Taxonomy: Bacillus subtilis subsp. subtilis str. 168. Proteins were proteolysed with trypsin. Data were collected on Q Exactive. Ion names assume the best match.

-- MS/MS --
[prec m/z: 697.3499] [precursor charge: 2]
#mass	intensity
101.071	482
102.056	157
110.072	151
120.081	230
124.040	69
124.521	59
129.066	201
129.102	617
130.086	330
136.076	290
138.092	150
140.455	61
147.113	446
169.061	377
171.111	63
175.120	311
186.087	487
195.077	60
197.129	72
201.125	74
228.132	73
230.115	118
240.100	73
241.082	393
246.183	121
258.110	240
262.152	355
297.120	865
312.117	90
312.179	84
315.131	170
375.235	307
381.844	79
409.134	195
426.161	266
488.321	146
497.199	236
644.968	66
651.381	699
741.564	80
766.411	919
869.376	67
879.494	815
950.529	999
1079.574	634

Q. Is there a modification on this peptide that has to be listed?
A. The answer is no.

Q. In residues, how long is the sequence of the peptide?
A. The peptide has 12 residues.

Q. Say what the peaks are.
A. {"y1+": 175.120, "y2+": 262.152, "y3+": 375.235, "y4+": 488.321, "y5+": 651.381, "y6+": 766.411, "y7+": 879.494, "y8+": 950.529, "y9+": 1079.574, "b3+": 315.131, "b2-H2O+": 169.061, "b3-H2O+": 297.120, "b4-H2O+": 426.161, "b5-H2O+": 497.199, "a1+": 102.056, "GQ internal": 186.087, "LS internal": 201.125, "QE-CO internal": 230.115, "QE-H2O internal": 240.100, "QE internal": 258.110, "imm. Q": 101.071, "imm. Y": 136.076}

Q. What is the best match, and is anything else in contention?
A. EGQEALDYLLSR, confident, 99%

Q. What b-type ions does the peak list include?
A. b3.

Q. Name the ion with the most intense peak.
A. Peak m/z 950.529 -> y8+: the last 8 residues (ALDYLLSR), charge 1+.

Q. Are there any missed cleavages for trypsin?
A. Missed sites: 0.